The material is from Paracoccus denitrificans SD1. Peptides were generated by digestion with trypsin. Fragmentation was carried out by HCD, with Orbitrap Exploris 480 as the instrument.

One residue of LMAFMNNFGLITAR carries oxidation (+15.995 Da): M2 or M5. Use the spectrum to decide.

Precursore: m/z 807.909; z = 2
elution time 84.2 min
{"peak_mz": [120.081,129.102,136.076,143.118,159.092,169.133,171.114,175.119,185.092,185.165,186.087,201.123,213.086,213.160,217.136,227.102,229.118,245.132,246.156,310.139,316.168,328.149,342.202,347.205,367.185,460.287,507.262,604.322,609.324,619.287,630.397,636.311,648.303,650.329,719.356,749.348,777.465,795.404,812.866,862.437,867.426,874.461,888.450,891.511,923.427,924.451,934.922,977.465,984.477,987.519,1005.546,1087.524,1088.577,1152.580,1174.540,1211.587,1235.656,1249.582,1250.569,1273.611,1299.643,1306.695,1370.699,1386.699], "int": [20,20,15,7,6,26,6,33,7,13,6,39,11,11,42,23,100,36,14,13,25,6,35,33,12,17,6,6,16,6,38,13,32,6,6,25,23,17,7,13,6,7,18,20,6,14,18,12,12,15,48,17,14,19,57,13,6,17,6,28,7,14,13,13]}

The modification must be on M5, not on M2, to fit b2 at 245.132, b3 at 316.168 and y10 at 1152.580. The modification resides on M5; written in full, LMAFM(+15.99)NNFGLITAR.

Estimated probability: 0.99
Fragment assignments: immonium F at 120.081, y1 at 175.119, a2 at 217.136, b2 at 245.132, y2 at 246.156, b3 at 316.168, y3 at 347.205, y4 at 460.287, y6 at 630.397, y11²⁺ at 650.329, y7 at 777.465, y8 at 891.511, y9 at 1005.546, y10 at 1152.580, y11-CH4SO at 1235.656, y11 at 1299.643, y12-CH4SO at 1306.695, y12 at 1370.699
Further peaks fit a co-eluting peptide: VEIVSYEWGEYLK/2 at m/z 807.91, with b2 at 229.118, b3 at 342.202, y5 at 609.324, y6 at 795.404, y7 at 924.451, y9 at 1174.540, y10 at 1273.611, y11 at 1386.699